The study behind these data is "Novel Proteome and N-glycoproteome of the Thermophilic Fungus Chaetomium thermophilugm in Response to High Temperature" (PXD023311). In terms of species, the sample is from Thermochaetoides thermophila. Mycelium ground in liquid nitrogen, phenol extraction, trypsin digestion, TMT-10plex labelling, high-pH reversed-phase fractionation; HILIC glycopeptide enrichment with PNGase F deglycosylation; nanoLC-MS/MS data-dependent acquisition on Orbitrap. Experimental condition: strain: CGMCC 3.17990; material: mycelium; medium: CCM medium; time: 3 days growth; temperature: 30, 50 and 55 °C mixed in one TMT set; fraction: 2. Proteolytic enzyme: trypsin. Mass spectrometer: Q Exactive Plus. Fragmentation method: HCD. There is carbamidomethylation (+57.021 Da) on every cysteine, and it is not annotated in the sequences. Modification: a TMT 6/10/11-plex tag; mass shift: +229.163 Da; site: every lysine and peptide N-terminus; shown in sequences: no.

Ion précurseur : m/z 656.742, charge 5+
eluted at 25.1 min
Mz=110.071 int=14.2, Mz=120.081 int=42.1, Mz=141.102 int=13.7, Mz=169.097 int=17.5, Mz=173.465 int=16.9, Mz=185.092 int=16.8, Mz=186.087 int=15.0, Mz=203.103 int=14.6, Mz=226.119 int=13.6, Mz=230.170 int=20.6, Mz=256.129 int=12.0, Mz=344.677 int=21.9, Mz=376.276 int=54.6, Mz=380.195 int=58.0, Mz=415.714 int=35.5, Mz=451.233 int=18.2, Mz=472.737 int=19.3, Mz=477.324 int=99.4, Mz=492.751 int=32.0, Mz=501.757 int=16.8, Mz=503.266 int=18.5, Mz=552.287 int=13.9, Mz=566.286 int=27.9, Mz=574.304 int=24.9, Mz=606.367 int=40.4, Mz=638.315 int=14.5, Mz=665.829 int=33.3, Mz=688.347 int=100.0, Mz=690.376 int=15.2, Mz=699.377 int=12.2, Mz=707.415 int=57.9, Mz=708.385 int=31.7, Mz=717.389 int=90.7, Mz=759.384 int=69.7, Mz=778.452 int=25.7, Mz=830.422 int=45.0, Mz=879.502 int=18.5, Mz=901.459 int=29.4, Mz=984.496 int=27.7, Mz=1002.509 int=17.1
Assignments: 376.276 is y1, 477.324 is y2, 606.367 is y3, 707.415 is y4, 778.452 is y5, 879.502 is y6, 717.389 is y12^2, 503.266 is b3, 574.304 is b4, 688.347 is b5, 759.384 is b6, 830.422 is b7, 901.459 is b8, 1002.509 is b9, 708.385 is y12-18^2, 984.496 is b9-18, 141.102 is internal PA-28, 169.097 is internal PA, 185.092 is internal PS, 186.087 is internal AN, 203.103 is internal TT, 226.119 is internal QP, 256.129 is internal PSA, 120.081 is immonium F, 230.170 is intact tag
Peptide matches:
1. EGSANAAATFAATTGQPAPPSATTTATETK, probability 0.90
Mods: only the fixed ones | Theoretical neutral mass: 3278.6672 Da | Bonds covered: 14 of 29 | From protein: Translocation protein SEC62 (CTHT_0038490, G0S8L3) | Location: 370-399 | Species: Chaetomium thermophilum | Observed mass: 3278.674 Da